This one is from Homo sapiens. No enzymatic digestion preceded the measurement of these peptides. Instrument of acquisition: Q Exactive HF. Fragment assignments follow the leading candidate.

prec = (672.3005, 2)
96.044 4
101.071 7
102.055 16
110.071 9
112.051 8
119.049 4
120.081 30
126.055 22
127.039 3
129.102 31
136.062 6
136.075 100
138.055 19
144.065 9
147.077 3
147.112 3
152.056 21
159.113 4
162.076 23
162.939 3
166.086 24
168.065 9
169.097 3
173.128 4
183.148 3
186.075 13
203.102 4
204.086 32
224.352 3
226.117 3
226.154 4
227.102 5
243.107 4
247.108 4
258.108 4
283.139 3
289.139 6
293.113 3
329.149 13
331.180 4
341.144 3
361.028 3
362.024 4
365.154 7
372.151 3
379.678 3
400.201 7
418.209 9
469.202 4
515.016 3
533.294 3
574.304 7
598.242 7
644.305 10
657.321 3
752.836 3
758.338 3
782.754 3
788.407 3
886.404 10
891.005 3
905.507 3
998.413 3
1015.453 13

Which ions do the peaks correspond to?
101.071 imm. Q; 102.055 imm. E; 120.081 imm. F; 136.075 imm. Y; 166.086 y1; 329.149 y2; 331.180 b3; 341.144 internal PEN; 372.151 internal ENQ; 379.678 b7^2; 400.201 b4-18; 418.209 b4; 469.202 internal PENQ; 598.242 internal PENQE; 644.305 b6; 758.338 b7; 886.404 b8; 998.413 b9-17; 1015.453 b9

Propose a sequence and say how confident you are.
KAMSPENQEYF, probability 99%

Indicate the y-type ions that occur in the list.
y1 and y2.

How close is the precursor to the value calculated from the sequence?
Theoretical m/z 672.3005; mass error +0.1 ppm.

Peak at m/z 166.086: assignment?
The m/z 166.086 peak is y1, meaning the last residue (F), charge 1+.

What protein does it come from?
Rho-related BTB domain-containing protein 2 (RHOBTB2, Q9BYZ6), residues 651 to 661.